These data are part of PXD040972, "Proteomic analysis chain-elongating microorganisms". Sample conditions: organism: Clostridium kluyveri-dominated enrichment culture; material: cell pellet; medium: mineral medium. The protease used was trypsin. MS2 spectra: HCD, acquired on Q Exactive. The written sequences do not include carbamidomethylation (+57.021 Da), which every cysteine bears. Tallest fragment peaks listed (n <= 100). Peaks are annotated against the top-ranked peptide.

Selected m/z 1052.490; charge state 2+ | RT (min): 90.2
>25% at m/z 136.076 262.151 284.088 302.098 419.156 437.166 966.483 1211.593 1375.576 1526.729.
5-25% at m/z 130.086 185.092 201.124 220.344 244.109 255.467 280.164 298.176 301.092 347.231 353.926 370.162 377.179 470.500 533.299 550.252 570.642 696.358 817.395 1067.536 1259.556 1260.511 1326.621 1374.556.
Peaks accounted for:
ion	m/z
y1-NH3	130.09
immonium Y	136.08
int. IS	201.12
b3-H2O	284.09
b3	302.10
y3	347.23
int. YGES	437.17
y5	533.30
y6	696.36
y9	966.48
y10	1067.54
y12	1211.59
y13	1326.62
y15	1526.73
Peptide matches:
  EGDYISLDGSTGNVYGESIK	90%
Formula: C90H138N22O36; Calculated mass: 2102.9644 Da; Matched intensity: 54%